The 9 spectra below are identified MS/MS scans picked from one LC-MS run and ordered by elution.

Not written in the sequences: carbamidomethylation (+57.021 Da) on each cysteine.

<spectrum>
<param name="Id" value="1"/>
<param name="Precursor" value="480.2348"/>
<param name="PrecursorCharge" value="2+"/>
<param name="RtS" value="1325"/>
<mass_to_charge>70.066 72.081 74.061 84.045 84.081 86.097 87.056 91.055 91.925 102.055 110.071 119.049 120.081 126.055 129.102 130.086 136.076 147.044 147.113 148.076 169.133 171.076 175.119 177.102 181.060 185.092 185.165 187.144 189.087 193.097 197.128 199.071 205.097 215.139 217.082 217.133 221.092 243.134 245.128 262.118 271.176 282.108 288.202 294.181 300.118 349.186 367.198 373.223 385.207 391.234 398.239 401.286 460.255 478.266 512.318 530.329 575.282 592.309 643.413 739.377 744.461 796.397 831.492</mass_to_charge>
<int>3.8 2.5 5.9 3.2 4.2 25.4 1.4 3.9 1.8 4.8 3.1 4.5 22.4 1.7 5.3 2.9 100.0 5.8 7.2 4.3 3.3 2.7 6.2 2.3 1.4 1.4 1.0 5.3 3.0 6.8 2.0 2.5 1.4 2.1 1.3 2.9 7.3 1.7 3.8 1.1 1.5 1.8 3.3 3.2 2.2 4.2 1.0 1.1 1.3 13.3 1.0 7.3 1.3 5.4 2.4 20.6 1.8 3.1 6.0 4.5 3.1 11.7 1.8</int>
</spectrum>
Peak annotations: 136.076 imm. Y, 120.081 imm. F, 391.234 y3, 796.397 y7, 221.092 b2, 147.113 y1, 193.097 a2, 478.266 y4, 129.102 y1-18, 739.377 y6, 84.081 imm. K-17, 70.066 imm. P, 245.128 int PF, 294.181 y2, 592.309 y5, 130.086 y1-17, 217.133 int PF-28, 177.102 int GF-28, 575.282 y5-17, 87.056 imm. N, 185.092 int SP, 205.097 int GF, 460.255 y4-18, 373.223 y3-18, 262.118 int FN
Best hit: YGFNSPFK
Conf.: very high
Explained intensity: 58%; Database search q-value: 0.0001
Likely also present: ESTIELLR, 2+, precursor 480.77. Ions: 175.119 y1, 217.082 b2, 288.202 y2, 401.286 y3, 530.329 y4, 643.413 y5, 744.461 y6, 831.492 y7

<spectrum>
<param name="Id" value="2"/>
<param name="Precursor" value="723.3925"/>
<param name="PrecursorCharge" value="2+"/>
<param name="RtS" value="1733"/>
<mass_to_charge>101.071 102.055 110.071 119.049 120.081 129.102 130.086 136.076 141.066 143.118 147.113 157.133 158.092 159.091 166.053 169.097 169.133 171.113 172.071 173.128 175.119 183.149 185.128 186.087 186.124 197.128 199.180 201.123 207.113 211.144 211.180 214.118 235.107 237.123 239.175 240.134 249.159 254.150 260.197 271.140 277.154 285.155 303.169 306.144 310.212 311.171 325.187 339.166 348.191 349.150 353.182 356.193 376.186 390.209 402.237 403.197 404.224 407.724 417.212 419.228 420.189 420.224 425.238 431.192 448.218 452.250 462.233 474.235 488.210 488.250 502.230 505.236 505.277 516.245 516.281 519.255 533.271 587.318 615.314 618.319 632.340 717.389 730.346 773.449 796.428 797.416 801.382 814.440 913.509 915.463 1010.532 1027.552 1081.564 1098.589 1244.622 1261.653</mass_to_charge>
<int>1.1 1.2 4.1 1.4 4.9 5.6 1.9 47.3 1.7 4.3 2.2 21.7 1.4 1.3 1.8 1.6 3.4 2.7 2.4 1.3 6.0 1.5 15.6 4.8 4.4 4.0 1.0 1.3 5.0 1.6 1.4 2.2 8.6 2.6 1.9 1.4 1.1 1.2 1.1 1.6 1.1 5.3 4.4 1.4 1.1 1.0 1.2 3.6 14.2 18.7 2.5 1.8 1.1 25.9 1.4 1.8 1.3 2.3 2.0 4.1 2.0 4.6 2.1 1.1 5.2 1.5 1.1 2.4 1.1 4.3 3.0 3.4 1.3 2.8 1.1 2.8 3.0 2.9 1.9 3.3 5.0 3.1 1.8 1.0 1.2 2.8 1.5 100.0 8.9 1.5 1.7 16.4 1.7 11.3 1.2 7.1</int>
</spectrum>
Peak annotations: 814.440 y8, 136.076 imm. Y, 390.209 y4, 157.133 a2, 349.150 int YAN, 1027.552 y10, 185.128 b2, 348.191 b3, 1098.589 y11, 913.509 y9, 235.107 int YA, 1261.653 y12, 175.119 y1, 285.155 int ANV, 448.218 int YANV, 632.340 b6, 207.113 int YA-28, 186.087 int AN, 186.124 int NV-28, 419.228 b4, 197.128 int VP, 169.133 int VP-28, 505.236 y5, 618.319 y6, 717.389 y7, 533.271 b5, 797.416 y8-17, 516.245 b5-17, 407.724 y8^2, 214.118 int NV, 425.238 int PVLD, 615.314 b6-17, 1081.564 y11-17, 1010.532 y10-17, 158.092 y1-17, 505.277 y10-18^2, 1244.622 y12-17, 796.428 y8-18, 249.159 int IY-28, 310.212 int PVL, 277.154 int IY, 462.233 int IYAN, 488.210 y5-17, 311.171 int NVP
Best hit: AIYANVPVLDSGAR
Conf.: very high
Explained intensity: 78%; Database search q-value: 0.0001; Taxon: Acetivibrio thermocellus

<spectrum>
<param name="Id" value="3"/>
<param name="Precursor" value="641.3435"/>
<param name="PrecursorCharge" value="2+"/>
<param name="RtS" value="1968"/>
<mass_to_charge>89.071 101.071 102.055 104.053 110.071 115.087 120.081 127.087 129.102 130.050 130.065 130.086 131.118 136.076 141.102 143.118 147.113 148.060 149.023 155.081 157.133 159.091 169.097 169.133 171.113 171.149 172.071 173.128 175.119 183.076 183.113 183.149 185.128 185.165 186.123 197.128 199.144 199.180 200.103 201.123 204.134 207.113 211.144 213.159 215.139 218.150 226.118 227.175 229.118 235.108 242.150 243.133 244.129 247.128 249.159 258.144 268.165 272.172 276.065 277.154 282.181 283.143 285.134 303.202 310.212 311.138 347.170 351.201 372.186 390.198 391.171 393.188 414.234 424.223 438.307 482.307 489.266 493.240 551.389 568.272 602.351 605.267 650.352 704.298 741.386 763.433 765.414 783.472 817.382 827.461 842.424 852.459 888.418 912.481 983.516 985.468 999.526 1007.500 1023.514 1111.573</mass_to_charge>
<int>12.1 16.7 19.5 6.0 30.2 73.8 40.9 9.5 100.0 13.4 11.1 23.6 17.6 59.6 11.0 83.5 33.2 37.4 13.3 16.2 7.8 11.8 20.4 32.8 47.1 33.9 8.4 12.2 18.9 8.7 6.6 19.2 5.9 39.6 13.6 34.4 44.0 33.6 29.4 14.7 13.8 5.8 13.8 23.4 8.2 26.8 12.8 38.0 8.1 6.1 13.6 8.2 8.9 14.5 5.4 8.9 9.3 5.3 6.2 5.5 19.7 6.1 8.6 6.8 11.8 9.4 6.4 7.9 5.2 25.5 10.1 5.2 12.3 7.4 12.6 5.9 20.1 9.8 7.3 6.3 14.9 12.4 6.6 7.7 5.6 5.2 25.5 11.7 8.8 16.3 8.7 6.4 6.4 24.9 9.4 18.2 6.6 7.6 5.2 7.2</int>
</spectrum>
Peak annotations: 129.102 y1-18, 143.118 a2, 136.076 imm. Y, 171.113 b2, 120.081 imm. F, 147.113 y1, 218.150 y2, 390.198 y4, 765.414 y7, 912.481 y8, 130.086 y1-17, 489.266 y5, 101.071 imm. Q, 602.351 y6, 201.123 y2-17, 242.150 b3, 424.223 int FYL, 1111.573 y10, 347.170 int AQF, 372.186 y4-18, 1023.514 y9-17
Best hit: GIAQFYLVGDAK
Conf.: very high
Explained intensity: 35%; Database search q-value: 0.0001; Taxon: Coprothermobacter proteolyticus

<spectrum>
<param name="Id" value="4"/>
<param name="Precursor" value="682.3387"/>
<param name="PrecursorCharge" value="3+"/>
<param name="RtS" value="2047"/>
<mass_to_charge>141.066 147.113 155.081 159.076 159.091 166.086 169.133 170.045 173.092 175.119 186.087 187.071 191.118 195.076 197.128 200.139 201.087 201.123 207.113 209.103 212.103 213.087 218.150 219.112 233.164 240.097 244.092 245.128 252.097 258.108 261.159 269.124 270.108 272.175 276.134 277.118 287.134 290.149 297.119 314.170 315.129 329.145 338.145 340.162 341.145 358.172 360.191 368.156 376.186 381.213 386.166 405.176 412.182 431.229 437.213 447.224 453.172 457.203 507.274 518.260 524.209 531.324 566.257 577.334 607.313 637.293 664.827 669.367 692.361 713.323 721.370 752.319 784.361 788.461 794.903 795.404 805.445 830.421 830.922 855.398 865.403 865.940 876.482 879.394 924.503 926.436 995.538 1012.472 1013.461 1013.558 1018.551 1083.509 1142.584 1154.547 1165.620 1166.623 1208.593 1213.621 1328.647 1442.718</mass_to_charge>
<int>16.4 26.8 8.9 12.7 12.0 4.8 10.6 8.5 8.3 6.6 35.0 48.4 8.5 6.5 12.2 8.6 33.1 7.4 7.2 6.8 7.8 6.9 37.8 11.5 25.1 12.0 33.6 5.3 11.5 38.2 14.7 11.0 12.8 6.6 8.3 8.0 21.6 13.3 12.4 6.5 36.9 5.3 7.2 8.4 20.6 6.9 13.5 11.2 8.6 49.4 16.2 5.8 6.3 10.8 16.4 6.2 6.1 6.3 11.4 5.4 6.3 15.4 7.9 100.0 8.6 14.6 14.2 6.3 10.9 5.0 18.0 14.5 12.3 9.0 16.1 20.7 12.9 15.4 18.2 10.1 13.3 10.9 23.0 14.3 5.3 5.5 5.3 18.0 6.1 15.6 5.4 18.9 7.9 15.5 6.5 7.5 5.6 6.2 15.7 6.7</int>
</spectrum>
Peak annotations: 577.334 y5, 381.213 y3, 258.108 int GEA, 218.150 y2, 315.129 b4, 186.087 b3, 244.092 int GGE, 147.113 y1, 876.482 y8, 287.134 a4, 795.404 y14^2 iso1, 830.922 y15^2 iso1, 721.370 y13^2, 437.213 int HALD, 386.166 b5, 794.903 y14^2, 1328.647 y12, 830.421 y15^2, 664.827 y12^2, 360.191 int PVY, 290.149 int AAF, 805.445 y7, 297.119 b4-18, 240.097 int GEA-18, 507.274 y9^2, 368.156 b5-18, 865.940 y16^2, 692.361 y6, 431.229 int PVYA, 376.186 int FID, 607.313 y11^2, 200.139 y2-18, 1142.584 y10, 201.123 y2-17, 338.145 int AEH, 358.172 a5, 457.203 b6, 1213.621 y11, 447.224 int AFID, 453.172 int DAEH, 995.538 y9-18, 329.145 int GEAA
Best hit: AGGEAAFIDAEHALDPVYAK
Conf.: very high
Explained intensity: 54%; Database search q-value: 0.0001

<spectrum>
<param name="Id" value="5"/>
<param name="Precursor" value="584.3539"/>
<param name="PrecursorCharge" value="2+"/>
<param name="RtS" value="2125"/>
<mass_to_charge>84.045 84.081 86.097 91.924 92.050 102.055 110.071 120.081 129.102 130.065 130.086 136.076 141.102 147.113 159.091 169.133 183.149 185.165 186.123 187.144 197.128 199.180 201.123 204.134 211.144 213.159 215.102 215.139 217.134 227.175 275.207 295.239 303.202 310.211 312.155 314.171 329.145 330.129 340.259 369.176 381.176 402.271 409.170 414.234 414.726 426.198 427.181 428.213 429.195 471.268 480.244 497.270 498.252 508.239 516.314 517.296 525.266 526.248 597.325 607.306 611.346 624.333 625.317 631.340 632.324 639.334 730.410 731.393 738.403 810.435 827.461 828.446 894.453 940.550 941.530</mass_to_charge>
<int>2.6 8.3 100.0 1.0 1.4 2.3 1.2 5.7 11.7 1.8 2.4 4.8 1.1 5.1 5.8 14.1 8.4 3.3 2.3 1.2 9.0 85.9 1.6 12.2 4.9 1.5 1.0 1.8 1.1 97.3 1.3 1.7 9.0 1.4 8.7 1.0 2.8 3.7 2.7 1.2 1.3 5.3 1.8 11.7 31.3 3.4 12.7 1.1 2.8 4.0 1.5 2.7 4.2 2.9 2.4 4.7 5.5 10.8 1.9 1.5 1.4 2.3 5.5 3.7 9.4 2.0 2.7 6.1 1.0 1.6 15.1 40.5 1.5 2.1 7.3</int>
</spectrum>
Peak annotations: 86.097 imm. L/I, 227.175 b2, 199.180 a2, 828.446 y7, 414.726 y7^2, 129.102 y1-18, 183.149 int LP-28, 84.081 imm. K-17, 941.530 y8, 731.393 y6, 147.113 y1, 211.144 int LP, 471.268 y8^2, 340.259 b3, 84.045 imm. E-18, 130.086 y1-17, 102.055 imm. E, 810.435 y7-18
Best hit: LILPLLEDNK
Conf.: high
Explained intensity: 65%; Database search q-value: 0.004; Taxon: Tepidimicrobium xylanilyticum

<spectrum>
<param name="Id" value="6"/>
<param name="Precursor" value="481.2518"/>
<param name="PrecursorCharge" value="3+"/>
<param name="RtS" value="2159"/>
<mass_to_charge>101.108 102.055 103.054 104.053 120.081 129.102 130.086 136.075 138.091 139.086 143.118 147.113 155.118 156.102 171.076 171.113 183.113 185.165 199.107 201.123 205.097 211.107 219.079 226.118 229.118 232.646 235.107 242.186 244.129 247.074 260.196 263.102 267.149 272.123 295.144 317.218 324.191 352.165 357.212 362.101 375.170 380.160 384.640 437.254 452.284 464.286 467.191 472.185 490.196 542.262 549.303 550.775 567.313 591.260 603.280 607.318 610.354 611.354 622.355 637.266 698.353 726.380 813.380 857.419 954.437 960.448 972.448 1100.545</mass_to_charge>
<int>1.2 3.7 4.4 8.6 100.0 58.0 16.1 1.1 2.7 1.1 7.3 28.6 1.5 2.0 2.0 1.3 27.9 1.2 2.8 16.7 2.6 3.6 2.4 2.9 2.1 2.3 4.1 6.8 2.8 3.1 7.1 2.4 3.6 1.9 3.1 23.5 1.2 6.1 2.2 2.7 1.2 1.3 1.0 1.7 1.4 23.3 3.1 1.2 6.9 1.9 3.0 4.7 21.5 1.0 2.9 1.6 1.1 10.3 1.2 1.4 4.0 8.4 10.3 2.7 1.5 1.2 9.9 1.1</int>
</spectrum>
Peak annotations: 120.081 imm. F, 129.102 y1-18, 147.113 y1, 317.218 y3, 464.286 y4, 567.313 b5-18, 201.123 a2, 130.086 y1-17, 611.354 y5, 813.380 b7-18, 972.448 y8, 104.053 imm. M, 726.380 y6, 143.118 int GI-28, 260.196 y2, 490.196 int KDMD, 242.186 y2-18, 352.165 int FFG, 550.775 y9^2, 235.107 int DF-28, 698.353 b6-18, 102.055 a1, 267.149 int FF-28, 211.107 b2-18, 247.074 int DM, 295.144 int FF, 467.191 int DFFG, 244.129 int KD, 362.101 int DMD, 857.419 y7, 205.097 int FG, 219.079 int DM-28, 263.102 int DF, 232.646 y4^2, 357.212 int LKD, 229.118 b2, 542.262 y9-17^2, 607.318 y10^2, 954.437 y8-18, 452.284 b4-18, 171.113 int GI, 375.170 int KDM, 324.191 b3-18, 101.108 imm. K, 960.448 b8-18, 1100.545 y9
Best hit: EVLKDMDFFGIK
Conf.: very high
Explained intensity: 87%; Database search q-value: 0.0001; Taxon: Acetivibrio thermocellus

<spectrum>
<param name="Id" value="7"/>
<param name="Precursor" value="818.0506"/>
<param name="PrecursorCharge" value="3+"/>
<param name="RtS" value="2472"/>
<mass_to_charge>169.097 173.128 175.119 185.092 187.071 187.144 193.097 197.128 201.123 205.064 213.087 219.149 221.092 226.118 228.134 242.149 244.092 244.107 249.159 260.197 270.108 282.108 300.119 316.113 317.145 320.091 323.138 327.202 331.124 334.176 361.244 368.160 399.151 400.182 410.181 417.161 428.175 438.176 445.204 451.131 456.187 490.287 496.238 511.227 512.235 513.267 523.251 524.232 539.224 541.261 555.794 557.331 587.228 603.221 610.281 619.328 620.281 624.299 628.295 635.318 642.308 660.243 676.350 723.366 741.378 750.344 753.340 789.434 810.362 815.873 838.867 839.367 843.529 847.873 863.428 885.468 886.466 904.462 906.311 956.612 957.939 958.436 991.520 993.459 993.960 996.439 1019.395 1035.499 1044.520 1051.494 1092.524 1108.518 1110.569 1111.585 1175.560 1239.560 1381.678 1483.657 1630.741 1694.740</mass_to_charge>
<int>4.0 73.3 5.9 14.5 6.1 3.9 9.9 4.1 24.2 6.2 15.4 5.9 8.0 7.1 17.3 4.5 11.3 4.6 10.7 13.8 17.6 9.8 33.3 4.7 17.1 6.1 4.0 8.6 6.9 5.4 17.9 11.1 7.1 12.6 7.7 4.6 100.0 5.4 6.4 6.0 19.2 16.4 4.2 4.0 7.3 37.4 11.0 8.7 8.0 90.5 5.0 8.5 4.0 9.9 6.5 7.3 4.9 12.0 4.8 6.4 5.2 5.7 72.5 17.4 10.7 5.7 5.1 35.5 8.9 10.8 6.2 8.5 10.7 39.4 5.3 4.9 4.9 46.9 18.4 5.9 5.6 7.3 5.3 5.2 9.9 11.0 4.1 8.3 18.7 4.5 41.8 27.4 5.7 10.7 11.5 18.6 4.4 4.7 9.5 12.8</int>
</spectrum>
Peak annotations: 368.160 b3, 193.097 a2, 993.960 y17^2 iso1, 221.092 b2, 958.436 y16^2 iso1, 635.318 y5, 175.119 y1, 750.344 y6, 957.939 y16^2, 863.428 y7, 991.520 y8, 993.459 y17^2, 1381.678 y11
Best hit: GYFVASSTEEFNEKIDSMLER
Conf.: high
Explained intensity: 7%; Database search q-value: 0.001; Taxon: Methanothermobacter thermautotrophicus

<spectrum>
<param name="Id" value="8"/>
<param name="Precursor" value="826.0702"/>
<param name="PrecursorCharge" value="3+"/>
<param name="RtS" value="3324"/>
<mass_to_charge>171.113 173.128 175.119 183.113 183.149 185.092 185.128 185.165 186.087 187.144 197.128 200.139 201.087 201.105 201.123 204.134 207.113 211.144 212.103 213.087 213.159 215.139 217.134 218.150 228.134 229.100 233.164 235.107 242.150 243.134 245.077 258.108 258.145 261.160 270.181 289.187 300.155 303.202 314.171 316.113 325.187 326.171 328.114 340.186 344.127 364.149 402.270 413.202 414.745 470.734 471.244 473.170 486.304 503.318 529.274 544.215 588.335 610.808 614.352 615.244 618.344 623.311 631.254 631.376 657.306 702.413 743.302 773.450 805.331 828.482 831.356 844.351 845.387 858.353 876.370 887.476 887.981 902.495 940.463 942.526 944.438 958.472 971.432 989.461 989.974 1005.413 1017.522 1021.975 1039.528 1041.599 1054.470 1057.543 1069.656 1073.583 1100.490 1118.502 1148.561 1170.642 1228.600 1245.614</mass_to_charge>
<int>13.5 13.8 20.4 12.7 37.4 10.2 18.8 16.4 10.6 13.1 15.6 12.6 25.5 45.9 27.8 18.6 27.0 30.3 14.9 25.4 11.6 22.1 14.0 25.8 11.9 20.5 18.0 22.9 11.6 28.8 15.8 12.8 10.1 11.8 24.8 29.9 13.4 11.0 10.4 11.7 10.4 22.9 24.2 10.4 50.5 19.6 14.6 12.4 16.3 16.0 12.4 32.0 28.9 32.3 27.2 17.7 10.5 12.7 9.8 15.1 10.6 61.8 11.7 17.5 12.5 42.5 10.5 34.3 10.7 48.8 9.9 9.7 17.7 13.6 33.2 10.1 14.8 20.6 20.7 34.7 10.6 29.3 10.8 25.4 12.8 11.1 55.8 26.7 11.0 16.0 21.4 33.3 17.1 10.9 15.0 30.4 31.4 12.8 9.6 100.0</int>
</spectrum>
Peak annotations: 1245.614 y12, 623.311 y12^2, 1017.522 y10, 344.127 int PMD, 702.413 y7, 773.450 y8, 876.370 b8, 503.318 y5, 473.170 int PMDE, 1148.561 y11, 1118.502 b10, 289.187 y3, 201.123 y2-17, 218.150 y2, 989.461 b9, 902.495 y9, 233.164 a2, 631.376 y6, 615.244 int PMDEAA, 1100.490 b10-18, 402.270 y4, 300.155 int DAL, 200.139 y2-18, 261.160 b2, 316.113 int DEA, 805.331 b7, 340.186 int EIP, 314.171 int ALE, 614.352 y6-17
Best hit: LFGQEDDALEIPMDEAAQTLAAK
Conf.: very high
Explained intensity: 39%; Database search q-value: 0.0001; Taxon: Acetivibrio thermocellus

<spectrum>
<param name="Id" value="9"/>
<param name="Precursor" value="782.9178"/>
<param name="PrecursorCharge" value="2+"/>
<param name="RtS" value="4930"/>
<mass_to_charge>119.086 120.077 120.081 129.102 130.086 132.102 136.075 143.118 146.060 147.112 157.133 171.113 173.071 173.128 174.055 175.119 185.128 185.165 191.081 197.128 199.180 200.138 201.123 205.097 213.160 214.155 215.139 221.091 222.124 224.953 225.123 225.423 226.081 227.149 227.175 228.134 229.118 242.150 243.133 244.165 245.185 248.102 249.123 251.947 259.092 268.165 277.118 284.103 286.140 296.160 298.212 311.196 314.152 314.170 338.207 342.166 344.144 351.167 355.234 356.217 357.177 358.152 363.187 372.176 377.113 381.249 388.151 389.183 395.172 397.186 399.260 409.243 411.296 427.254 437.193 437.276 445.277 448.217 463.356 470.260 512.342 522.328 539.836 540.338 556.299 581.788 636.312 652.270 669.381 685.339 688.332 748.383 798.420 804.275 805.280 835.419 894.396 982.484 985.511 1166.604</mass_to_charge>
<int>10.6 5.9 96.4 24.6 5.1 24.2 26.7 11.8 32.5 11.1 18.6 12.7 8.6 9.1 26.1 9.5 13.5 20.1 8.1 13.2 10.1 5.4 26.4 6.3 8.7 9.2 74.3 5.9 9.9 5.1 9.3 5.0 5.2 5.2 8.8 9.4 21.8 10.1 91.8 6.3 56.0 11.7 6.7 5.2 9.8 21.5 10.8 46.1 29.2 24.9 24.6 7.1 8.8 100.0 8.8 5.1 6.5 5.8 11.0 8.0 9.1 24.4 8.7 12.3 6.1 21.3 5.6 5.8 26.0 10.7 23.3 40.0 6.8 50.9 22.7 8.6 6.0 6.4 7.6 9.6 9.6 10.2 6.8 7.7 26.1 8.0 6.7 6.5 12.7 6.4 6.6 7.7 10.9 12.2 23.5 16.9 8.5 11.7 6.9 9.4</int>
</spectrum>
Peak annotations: 120.081 imm. F, 286.140 b3, 129.102 y1-18, 835.419 y9, 171.113 b2, 143.118 a2, 982.484 y10, 147.112 y1, 470.260 b5, 1166.604 y12, 363.187 y3, 748.383 y8, 130.086 y1-17
Best hit: GIDIALFSAGASVSEK
Conf.: high
Explained intensity: 15%; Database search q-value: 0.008; Taxon: Acetivibrio thermocellus

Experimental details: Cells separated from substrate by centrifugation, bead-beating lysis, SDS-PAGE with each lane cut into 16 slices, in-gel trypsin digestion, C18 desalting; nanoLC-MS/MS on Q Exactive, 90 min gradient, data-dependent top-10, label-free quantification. Experimental condition: organism: SEM1b microbial consortium (Ruminiclostridium thermocellum, Coprothermobacter proteolyticus, Methanothermobacter thermautotrophicus and others); material: cells from culture; medium: spruce cellulose medium; time: 13 h. Enzymatic digestion was performed using trypsin. Spectra were acquired by HCD fragmentation; the instrument was Q Exactive.